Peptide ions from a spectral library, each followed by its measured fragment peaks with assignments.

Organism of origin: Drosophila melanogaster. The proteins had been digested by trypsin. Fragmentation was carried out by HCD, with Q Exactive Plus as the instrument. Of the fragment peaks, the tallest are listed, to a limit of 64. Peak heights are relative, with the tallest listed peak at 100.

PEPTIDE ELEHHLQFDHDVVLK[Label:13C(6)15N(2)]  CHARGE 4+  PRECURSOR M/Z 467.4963
129.103 9
136.076 9
137.104 42
137.117 50 y1-H2O
143.118 14
155.127 45 y1
171.113 7
175.119 11
185.129 55
187.108 9 int(DV-CO)
197.129 34
199.144 8 int(VV)
199.181 9
201.124 14
213.124 29
215.103 7 int(DV)
215.139 36 a2
225.124 8 b2-H2O
229.119 7
249.099 7 int(EH-H2O)
254.678 13
267.109 7 int(EH)
268.211 35 y2
300.648 8
309.173 7
314.172 8 int(DVV)
359.721 11 y6^2+
367.280 21 y3
414.200 24
423.532 18
435.215 10 b7-H2O^2+
437.880 8
450.317 8
453.582 7 y11^3+
458.490 18
458.740 23
461.874 59
462.993 100 p-H2O^4+
463.244 92 p-NH3^4+
471.749 14
485.566 19
490.768 8 y8^2+
491.226 9 b4-H2O
494.897 13
499.269 18 y12^3+
529.263 19
536.280 22
542.283 7 y13^3+
545.793 8 y9-H2O^2+
546.287 8 y9-NH3^2+
566.265 29 b9-H2O^2+
571.245 9
580.316 9
581.375 26 y5
600.288 8
611.340 7 y10^2+
622.333 22
628.285 21 b5-H2O
678.455 12
679.870 11 y11^2+
692.307 55 b11-H2O^2+
721.400 57
741.843 26 b12-H2O^2+
791.377 9 b13-H2O^2+
ID confidence: 99%

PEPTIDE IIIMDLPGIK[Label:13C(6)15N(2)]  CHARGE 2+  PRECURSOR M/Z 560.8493
84.045 4
84.081 4
86.097 100 imm L/I
90.095 4
97.241 3
101.072 4
102.055 4
104.053 12 imm M
110.072 5
120.081 18
128.107 3
129.103 4
130.066 2
136.076 14
137.117 5 y1-H2O
143.118 13 int(GI-CO)
146.064 3
147.113 3
155.127 5 y1
157.134 2
159.092 12
169.134 2
170.060 7
171.113 6 int(GI)
175.119 6
185.128 5
185.165 3
187.144 2
191.085 2
199.181 55 a2
200.140 2
201.124 4
204.113 3
215.139 3
217.137 5 int(IM-CO)
219.117 6
221.129 5
227.176 33 b2
233.165 3
243.134 2
245.130 3 int(IM)
253.640 11
261.160 2
299.123 2
315.145 2
340.260 3 b3
409.220 4
422.286 13 y4
506.273 20
535.370 6 y5
542.800 2
646.417 3
647.416 6
650.397 7 y6
694.336 2
781.438 15 y7
802.503 3
803.505 7
804.506 7
818.560 4
874.489 3
894.522 33 y8
915.540 4
1007.607 2 y9
ID confidence: 99%

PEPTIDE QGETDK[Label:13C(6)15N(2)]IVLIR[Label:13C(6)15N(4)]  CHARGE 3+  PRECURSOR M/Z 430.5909
90.095 13
101.072 13 a1
102.056 9 imm E
120.081 16
129.066 6
129.103 6
130.050 5
136.076 5
137.117 49
141.066 5
169.061 8 b2-NH3
175.119 4
180.102 14
185.128 25 y1
185.165 14 int(IV-CO)
195.150 5
199.181 9 int(LI-CO)
203.139 10
213.160 7 int(IV)
227.176 12 int(LI)
234.133 10
244.092 5
252.143 8 int(DK[Label:13C(6)15N(2)])
280.188 5
298.104 7 b3-NH3
298.212 29 y2
359.028 5
359.186 4
360.029 13
361.026 7
367.700 11
368.191 6
372.692 13
380.283 7 y6^2+
381.141 7
381.697 13 b7-H2O^2+
390.210 5
399.151 6 b4-NH3
399.717 20
410.295 5
411.296 88 y3
417.235 5
418.582 7
424.253 4
424.587 31 p-H2O^3+
472.288 18
488.320 12 y8^2+
496.167 7
509.363 5
510.364 100 y4
513.195 16 b5-H2O
514.180 5 b5-NH3
543.837 6 y9-H2O^2+
576.289 24
581.352 16 y10^2+
619.357 6
623.448 26 y5
632.275 5
636.868 18
649.304 17 b6-H2O
650.292 8 b6-NH3
734.384 7
745.361 6
763.372 23 b7-NH3
ID confidence: 99%